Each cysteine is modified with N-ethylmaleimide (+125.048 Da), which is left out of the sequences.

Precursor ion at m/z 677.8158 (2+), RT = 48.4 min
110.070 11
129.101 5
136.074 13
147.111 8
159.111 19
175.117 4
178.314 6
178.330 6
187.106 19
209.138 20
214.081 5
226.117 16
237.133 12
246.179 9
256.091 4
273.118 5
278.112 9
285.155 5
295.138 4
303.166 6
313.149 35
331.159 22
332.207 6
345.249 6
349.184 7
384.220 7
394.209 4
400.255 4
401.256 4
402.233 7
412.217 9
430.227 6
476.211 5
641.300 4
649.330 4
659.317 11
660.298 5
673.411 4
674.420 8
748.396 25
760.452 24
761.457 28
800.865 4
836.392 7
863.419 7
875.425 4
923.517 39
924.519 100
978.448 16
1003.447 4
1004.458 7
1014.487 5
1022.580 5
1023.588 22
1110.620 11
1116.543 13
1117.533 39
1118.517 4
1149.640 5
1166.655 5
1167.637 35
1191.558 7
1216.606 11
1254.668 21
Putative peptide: YGGVDDPYEAIR, probability 0.99
Modified residues: none
Chemical formula: C60H87N15O21
Calculated monoisotopic mass: 1353.6201 Da
Precursor mass error: -2.2 ppm
Backbone bonds with an ion: 6 of 11
Fragment annotation: 136.07 immonium Y, 175.12 y1, 278.11 b3, 748.40 y6, 863.42 y7, 978.45 y8, 1191.56 y11
Another precursor seems to contribute: VSGSVYSTNLVVK, charge 2, m/z 676.87; its peaks: 147.11 y1, 187.11 b2, 246.18 y2, 331.16 b4, 345.25 y3, 430.23 b5, 760.45 y7, 923.52 y8, 1022.58 y9

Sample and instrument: Organisms in this study: Yarrowia lipolytica and Rhodotorula toruloides. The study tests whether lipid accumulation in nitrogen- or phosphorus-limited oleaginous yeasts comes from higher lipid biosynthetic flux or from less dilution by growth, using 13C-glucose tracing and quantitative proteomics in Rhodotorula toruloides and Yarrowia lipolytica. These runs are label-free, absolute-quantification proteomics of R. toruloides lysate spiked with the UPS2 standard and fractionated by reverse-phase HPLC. The digestion used trypsin. The data were collected using HCD fragmentation.